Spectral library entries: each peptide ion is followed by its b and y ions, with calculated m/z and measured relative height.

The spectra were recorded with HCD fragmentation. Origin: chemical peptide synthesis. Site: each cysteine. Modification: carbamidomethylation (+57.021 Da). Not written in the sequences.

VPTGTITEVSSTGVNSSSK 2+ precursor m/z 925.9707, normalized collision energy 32
953.453 | 100% y10
1282.612 | 95% y13
1052.522 | 57% y11
522.252 | 54% y5
1181.564 | 40% y12
678.342 | 36% y7
866.421 | 35% y9
876.437 | 34% y18 2+
197.128 | 33% b2
779.389 | 29% y8
408.209 | 28% y4
456.245 | 27% b5
799.420 | 25% b8
1395.696 | 25% y14
1553.765 | 19% y16
1654.813 | 18% y17
355.198 | 18% b4
569.329 | 17% b6
321.177 | 17% y3
234.145 | 17% y2
298.176 | 14% b3
898.488 | 12% b9
621.320 | 12% y6
1496.744 | 9% y15
147.113 | 8% y1
670.377 | 6% b7
1230.621 | 4% b13
985.520 | 3% b10
1329.690 | 2% b14

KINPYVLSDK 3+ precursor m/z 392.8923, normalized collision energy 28
147.113 | 100% y1
462.256 | 37% y4
561.324 | 34% y5
349.172 | 33% y3
453.282 | 29% b4
356.229 | 18% b3
616.345 | 17% b5
262.140 | 13% y2
242.186 | 10% b2
715.414 | 4% b6
231.632 | 2% y4 2+

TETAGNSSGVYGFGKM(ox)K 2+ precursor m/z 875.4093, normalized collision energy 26
760.364 | 100% y15 2+
846.418 | 38% y7
709.840 | 35% y14 2+
1347.636 | 30% y13
683.354 | 27% y6
231.098 | 27% b2
479.265 | 22% y4
1176.572 | 21% y11
1089.540 | 19% y10
332.145 | 19% b3
294.148 | 16% y2
1002.508 | 13% y9
1290.615 | 12% y12
674.322 | 12% y13 2+
626.333 | 11% y5
1418.673 | 6% y14
403.182 | 5% b4
1067.464 | 5% b11
574.247 | 4% b6
645.811 | 4% y12 2+
661.279 | 4% b7
147.113 | 2% y1

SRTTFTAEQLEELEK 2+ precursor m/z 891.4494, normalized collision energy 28
1393.659 | 100% b12
1264.617 | 73% b11
276.155 | 68% y2
1635.786 | 51% b14
697.333 | 50% b12 2+
147.113 | 50% y1
389.239 | 46% y3
894.432 | 44% b8
1022.490 | 41% b9
647.325 | 38% y5
1506.743 | 36% b13
518.282 | 30% y4
1135.574 | 29% b10
888.467 | 26% y7
632.812 | 24% b11 2+
568.291 | 20% b10 2+
765.389 | 20% b7
753.875 | 20% b13 2+
694.352 | 19% b6
511.749 | 18% b9 2+
1017.510 | 16% y8
760.409 | 16% y6
244.140 | 16% b2